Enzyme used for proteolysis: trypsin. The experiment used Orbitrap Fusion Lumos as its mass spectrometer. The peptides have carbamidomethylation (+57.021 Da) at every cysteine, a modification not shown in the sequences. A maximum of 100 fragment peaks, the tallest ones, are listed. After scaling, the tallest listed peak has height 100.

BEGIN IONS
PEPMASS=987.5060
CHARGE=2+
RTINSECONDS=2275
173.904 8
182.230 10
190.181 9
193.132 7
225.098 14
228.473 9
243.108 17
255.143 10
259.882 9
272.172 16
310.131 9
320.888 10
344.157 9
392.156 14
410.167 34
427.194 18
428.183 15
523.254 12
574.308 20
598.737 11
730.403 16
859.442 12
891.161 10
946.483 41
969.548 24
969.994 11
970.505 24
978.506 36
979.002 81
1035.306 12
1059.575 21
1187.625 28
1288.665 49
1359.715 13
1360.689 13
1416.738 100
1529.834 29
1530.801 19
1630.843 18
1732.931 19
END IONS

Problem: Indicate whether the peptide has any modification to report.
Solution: Negative.

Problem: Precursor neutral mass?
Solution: 1972.997 Da, which is the difference m/z − 1.00728 multiplied by 2.

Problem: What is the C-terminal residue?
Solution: Lysine, i.e. K.

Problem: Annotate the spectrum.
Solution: 1416.738 [y13+], 979.002 [parent-NH3++], 1288.665 [y11+], 946.483 [y8+], 978.506 [parent-H2O++], 1529.834 [y14+], 1187.625 [y10+], 1059.575 [y9+], 574.308 [y5+], 1630.843 [y15+], 427.194 [b4-H2O+], 243.108 [b2+], 730.403 [y6+], 428.183 [b4-NH3+], 225.098 [b2-H2O+], 1359.715 [y12+], 859.442 [y7+], 344.157 [b3+]

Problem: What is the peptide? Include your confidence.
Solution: QNTTLGATQLSERPACVK
Estimated probability: 99%